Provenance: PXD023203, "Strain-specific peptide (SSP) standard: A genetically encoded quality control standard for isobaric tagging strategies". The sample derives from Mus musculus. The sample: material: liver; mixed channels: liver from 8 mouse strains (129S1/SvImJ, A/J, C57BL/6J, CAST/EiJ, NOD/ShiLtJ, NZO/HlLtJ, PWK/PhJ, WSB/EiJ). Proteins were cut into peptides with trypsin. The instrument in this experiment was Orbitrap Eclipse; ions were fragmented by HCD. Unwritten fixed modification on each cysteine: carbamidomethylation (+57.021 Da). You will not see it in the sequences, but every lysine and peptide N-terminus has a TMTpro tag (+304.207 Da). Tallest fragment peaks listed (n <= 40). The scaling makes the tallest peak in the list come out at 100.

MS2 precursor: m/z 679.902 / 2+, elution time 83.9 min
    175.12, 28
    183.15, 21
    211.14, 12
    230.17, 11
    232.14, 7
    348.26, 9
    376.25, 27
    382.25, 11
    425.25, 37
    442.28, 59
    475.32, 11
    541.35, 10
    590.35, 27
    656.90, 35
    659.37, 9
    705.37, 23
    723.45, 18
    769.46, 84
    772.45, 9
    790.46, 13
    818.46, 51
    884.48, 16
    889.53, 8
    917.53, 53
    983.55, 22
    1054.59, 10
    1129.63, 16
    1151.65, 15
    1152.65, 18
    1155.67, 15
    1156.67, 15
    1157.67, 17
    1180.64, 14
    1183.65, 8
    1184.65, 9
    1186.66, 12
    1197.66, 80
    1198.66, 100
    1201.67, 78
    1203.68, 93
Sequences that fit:
#1 AVDS[Formyl]LVPIGR - 90%
Elemental formula: C54[13C]7H104N14[15N]2O18; Calculated mass: 1357.7890 Da; Intensity explained: 47%; Cleavages seen: 8 of 9; Measured neutral mass: 1357.789 Da
Fragment matches: [(175.12, "y1"), (183.15, "internal-PI-CO"), (211.14, "internal-PI"), (232.14, "y2"), (348.26, "a1"), (376.25, "b1"), (425.25, "y4-NH3"), (442.28, "y4"), (475.32, "b2"), (541.35, "y5"), (590.35, "b3"), (705.37, "b4"), (769.46, "y7"), (790.46, "a5"), (818.46, "b5"), (884.48, "y8"), (889.53, "a6"), (917.53, "b6"), (983.55, "y9")]